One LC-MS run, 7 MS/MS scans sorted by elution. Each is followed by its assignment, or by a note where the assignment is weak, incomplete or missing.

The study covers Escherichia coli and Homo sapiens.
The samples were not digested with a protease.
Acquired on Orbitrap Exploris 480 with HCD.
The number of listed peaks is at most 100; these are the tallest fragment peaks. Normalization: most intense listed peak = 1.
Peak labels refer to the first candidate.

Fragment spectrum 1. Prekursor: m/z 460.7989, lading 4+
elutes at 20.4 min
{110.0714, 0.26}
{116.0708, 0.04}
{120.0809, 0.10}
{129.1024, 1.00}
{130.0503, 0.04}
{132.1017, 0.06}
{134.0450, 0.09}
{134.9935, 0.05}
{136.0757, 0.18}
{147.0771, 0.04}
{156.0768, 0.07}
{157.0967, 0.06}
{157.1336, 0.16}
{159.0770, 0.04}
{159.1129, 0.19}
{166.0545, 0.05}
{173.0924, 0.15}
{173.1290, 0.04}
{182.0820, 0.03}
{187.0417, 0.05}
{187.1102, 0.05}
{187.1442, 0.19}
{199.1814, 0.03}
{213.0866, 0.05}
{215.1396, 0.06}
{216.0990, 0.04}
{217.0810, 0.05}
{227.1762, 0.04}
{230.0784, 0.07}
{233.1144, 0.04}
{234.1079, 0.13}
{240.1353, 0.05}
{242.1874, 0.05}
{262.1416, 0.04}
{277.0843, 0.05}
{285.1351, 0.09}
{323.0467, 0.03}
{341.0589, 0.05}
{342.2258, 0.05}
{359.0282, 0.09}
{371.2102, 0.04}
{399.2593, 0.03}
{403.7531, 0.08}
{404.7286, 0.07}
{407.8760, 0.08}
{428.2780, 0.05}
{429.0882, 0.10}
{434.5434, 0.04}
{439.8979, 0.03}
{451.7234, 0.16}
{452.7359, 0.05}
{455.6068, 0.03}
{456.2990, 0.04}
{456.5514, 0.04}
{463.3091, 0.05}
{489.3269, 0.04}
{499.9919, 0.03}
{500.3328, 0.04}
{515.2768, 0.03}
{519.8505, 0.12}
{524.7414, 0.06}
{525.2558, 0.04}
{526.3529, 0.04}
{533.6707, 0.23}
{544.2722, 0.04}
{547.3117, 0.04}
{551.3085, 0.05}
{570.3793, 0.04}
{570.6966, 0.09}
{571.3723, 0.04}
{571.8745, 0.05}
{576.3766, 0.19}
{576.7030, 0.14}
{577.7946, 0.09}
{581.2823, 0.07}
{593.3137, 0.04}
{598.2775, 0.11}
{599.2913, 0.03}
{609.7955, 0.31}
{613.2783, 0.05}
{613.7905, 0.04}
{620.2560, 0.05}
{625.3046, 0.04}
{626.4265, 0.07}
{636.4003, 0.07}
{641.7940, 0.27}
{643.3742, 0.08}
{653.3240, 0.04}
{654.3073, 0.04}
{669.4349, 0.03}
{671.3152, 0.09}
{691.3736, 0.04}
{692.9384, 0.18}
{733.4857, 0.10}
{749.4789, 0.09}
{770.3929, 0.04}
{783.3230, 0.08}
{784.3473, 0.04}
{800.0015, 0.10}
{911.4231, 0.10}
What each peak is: y13(3+) 533.6707, y14(3+) 576.3766, y11(2+) 692.9384, b12(2+) 733.4857, y13(2+) 800.0015, y1 134.0450, y12(2+) 749.4789, y10(2+) 636.4003, b2 242.1874, y9(2+) 571.8745, precursor-H2O(4+) 456.2990, b12(3+) 489.3269, y2 262.1416, precursor-NH3(4+) 456.5514, y12(3+) 499.9919
Best hit: IKTLLEKKKRVQLKD, probability 98%
PTMs: none

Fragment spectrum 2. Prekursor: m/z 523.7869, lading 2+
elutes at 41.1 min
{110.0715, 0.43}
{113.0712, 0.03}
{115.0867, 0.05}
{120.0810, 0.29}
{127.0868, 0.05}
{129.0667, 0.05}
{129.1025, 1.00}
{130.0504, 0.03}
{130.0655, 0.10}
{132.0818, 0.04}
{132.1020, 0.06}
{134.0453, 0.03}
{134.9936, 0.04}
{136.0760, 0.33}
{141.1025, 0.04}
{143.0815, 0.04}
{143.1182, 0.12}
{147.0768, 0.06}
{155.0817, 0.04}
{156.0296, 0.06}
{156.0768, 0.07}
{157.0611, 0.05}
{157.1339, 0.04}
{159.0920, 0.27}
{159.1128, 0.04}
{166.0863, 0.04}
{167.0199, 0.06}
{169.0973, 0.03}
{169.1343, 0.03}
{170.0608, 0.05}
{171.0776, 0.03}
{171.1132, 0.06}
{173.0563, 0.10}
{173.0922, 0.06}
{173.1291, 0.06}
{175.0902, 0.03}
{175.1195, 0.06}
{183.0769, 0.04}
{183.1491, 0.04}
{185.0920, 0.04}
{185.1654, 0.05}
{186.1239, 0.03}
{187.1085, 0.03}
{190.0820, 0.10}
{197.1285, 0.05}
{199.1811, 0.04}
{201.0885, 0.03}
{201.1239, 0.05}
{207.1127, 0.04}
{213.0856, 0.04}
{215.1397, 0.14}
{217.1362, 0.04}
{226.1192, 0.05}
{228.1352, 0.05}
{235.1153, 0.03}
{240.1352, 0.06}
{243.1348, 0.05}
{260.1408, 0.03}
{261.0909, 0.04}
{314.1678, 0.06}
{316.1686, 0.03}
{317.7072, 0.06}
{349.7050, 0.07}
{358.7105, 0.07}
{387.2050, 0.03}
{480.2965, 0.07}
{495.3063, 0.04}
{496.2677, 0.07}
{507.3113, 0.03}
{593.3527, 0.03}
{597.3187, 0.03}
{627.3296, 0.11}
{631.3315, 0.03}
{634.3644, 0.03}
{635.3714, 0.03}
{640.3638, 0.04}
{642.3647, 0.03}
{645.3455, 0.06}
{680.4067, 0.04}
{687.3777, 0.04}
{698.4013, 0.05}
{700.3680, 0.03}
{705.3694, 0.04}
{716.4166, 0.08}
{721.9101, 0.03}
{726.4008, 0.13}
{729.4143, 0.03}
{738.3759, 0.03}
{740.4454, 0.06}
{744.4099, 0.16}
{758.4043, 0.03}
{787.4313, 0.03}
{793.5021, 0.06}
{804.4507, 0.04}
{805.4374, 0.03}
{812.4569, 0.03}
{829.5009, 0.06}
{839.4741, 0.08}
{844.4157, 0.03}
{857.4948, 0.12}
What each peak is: none
Best hit: none found

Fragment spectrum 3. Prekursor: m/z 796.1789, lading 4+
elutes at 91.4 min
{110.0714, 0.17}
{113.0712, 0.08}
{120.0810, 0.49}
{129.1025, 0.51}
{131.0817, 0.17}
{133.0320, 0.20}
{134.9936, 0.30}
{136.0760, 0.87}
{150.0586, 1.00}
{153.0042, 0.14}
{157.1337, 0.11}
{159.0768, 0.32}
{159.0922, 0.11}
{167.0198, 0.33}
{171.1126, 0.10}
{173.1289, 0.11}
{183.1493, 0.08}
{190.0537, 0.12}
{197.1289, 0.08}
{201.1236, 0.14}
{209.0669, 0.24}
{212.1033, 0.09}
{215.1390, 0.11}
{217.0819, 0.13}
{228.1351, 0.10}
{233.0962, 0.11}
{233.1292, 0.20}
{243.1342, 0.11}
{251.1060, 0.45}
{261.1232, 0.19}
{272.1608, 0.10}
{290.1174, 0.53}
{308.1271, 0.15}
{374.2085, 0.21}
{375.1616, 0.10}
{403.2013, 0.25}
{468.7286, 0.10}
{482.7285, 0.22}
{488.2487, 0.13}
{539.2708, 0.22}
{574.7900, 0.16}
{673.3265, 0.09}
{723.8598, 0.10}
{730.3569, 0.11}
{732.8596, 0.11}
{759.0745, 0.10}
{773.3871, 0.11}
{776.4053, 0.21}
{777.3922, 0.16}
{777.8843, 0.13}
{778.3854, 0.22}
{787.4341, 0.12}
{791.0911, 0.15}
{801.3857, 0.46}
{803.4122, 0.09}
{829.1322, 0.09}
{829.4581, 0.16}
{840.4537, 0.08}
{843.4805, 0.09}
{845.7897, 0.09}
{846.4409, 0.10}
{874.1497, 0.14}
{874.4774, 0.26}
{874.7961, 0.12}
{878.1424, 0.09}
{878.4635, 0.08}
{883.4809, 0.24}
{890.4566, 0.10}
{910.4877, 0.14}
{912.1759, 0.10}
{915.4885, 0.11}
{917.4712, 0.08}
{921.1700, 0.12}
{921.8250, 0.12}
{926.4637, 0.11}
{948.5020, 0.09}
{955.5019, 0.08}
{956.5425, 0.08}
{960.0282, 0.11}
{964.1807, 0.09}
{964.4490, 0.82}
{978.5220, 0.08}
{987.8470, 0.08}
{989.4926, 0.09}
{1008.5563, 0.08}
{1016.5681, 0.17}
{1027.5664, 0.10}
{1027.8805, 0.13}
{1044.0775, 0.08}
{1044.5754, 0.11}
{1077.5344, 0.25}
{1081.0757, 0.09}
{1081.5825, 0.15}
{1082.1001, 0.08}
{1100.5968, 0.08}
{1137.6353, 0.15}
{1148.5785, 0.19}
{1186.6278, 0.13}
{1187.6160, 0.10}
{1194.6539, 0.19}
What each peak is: none
Best hit: no confident match

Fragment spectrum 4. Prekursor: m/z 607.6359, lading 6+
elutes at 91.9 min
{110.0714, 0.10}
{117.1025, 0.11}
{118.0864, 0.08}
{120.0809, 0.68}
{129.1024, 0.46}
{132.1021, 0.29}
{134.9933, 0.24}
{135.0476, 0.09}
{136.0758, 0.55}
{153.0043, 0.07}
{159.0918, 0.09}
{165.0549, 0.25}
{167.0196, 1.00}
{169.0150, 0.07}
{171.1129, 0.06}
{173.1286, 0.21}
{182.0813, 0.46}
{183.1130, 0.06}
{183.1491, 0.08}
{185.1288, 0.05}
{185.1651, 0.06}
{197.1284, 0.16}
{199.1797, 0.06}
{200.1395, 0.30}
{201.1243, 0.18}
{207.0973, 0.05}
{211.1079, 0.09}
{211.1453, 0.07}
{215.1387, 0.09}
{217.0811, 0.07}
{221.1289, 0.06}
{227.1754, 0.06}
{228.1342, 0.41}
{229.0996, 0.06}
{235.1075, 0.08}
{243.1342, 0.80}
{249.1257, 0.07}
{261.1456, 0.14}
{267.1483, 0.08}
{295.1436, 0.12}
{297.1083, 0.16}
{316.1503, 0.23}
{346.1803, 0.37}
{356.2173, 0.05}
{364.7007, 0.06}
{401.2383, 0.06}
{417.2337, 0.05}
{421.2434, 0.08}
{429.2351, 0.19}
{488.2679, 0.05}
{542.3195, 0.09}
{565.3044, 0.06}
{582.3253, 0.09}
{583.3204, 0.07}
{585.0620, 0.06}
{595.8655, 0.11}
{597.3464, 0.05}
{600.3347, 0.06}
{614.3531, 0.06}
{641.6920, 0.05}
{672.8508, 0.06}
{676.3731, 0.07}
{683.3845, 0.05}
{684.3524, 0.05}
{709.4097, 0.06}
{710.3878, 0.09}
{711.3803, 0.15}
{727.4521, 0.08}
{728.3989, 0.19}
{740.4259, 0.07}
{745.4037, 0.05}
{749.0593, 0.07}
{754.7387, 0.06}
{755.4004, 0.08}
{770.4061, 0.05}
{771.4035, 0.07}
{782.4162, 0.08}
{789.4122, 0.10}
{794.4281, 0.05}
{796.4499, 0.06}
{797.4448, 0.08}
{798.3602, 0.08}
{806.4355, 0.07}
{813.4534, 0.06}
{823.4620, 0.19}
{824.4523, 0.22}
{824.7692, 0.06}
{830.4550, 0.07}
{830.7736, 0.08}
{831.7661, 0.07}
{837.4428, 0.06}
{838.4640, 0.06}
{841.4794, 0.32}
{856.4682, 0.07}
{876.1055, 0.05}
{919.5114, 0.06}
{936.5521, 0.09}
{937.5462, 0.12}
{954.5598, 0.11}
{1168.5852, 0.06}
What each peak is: none
Best hit: unassigned

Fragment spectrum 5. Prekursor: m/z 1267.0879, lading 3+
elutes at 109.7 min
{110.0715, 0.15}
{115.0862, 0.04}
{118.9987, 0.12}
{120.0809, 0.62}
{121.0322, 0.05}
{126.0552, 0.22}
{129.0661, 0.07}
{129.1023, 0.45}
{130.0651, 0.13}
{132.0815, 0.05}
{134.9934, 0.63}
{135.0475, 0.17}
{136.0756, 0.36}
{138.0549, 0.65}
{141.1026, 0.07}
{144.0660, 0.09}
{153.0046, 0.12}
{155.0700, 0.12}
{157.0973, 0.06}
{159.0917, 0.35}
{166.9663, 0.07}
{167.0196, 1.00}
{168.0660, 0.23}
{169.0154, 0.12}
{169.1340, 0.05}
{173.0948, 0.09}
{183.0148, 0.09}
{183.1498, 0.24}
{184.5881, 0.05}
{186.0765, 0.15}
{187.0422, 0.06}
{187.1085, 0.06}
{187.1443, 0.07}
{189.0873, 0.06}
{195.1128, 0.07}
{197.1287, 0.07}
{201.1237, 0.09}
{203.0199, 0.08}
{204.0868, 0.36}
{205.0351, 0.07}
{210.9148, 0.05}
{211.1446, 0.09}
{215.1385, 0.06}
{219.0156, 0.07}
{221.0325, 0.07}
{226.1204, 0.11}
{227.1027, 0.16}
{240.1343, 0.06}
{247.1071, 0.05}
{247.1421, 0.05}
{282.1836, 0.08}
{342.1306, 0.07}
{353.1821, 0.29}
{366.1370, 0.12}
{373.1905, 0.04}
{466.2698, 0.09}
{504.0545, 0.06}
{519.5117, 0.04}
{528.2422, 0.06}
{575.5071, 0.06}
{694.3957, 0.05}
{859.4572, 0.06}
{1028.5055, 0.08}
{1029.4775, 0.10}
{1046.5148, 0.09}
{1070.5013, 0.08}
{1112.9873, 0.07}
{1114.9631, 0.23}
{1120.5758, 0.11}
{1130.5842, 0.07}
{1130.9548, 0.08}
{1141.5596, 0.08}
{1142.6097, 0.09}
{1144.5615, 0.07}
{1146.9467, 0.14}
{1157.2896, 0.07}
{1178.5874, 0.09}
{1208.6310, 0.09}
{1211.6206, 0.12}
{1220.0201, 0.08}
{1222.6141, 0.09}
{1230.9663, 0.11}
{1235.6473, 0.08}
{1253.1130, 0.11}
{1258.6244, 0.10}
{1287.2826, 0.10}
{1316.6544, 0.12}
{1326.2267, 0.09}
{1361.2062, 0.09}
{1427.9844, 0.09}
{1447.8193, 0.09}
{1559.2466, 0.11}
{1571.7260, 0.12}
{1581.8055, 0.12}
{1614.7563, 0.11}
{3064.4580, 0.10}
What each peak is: none
Best hit: unknown

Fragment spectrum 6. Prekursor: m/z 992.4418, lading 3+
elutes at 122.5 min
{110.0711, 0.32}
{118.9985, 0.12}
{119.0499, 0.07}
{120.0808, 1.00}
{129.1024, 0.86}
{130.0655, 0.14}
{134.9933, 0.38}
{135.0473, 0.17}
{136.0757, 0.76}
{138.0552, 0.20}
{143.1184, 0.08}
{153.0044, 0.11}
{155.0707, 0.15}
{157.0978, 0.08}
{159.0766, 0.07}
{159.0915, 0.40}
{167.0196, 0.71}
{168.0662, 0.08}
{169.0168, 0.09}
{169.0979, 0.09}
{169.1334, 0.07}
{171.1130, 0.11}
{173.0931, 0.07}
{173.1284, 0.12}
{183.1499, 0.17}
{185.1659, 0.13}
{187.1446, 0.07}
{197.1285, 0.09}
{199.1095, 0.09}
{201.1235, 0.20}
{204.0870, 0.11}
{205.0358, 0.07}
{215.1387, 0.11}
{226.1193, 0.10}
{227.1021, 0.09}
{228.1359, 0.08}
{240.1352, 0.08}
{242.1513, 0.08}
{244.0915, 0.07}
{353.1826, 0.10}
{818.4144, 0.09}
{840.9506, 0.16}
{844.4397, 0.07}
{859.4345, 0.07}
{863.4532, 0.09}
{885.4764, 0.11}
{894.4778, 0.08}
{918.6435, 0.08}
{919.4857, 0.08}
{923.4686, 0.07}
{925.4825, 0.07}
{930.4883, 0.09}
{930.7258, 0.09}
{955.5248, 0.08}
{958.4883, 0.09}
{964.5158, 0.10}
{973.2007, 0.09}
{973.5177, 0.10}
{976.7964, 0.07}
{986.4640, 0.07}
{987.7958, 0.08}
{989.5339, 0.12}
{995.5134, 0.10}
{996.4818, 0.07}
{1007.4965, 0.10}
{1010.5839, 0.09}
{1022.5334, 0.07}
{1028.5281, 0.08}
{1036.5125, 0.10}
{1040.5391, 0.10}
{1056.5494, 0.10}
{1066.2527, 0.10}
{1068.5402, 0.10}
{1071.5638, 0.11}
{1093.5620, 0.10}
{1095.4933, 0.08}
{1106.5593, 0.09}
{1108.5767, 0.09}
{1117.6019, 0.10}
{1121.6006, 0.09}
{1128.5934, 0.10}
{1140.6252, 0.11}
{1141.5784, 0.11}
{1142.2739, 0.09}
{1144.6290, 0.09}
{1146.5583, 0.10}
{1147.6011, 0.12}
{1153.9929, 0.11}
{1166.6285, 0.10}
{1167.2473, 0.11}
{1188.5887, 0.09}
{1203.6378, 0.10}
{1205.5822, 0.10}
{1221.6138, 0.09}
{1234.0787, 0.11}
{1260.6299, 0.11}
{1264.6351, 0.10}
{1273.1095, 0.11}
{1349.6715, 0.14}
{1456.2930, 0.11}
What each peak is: none
Best hit: unknown

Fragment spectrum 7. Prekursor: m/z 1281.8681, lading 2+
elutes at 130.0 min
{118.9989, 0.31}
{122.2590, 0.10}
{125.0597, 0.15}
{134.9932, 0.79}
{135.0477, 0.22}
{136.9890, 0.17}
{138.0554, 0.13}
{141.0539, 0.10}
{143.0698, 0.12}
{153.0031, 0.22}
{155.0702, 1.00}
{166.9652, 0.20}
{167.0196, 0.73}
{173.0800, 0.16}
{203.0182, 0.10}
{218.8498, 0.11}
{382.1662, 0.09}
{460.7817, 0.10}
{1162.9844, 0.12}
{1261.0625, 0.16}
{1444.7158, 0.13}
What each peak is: none
Best hit: no confident match